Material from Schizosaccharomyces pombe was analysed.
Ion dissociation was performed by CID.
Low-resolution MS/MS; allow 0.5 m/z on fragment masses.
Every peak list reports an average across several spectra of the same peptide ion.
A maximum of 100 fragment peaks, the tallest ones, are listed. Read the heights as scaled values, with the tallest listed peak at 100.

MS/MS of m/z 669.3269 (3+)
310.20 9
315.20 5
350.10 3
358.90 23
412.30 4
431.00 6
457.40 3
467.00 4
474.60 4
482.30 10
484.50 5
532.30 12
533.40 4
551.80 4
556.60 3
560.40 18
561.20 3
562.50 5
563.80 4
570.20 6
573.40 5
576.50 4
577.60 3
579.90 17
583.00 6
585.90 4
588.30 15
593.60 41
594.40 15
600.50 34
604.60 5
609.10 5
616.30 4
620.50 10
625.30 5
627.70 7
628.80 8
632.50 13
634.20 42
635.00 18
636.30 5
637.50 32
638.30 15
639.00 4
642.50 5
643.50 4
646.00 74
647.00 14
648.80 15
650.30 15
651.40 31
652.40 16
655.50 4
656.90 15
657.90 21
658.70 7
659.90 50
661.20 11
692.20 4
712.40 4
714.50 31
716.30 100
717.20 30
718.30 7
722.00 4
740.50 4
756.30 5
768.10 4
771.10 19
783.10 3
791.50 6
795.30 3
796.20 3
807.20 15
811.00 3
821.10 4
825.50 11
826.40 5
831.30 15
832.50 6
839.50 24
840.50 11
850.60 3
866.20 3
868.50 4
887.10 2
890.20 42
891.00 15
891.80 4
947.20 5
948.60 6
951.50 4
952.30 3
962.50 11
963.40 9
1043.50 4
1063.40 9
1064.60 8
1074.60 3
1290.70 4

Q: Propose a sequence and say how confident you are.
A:
- NITHLIDRPDDPHC[Carbamidomethyl]FR 99%

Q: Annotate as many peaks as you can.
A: y4(2+) at 310.20; y5 +P at 716.30; y5(2+) at 358.90; y6 +D at 831.30; y9(2+) +RPD at 600.50; y10(2+) +D at 657.90; y11(2+) +I at 714.50; y12(2+) +L at 771.10; y13(2+) +H at 839.50; y14(2+) +T at 890.20; y14(3+) at 593.60; b7 at 807.20; b10(2+) +RPD at 588.30; b11 +D at 1290.70; b11(2+) at 646.00; y10-H2O(2+) at 648.80; y3 or b8(2+) at 482.30; y5 isotope at 717.20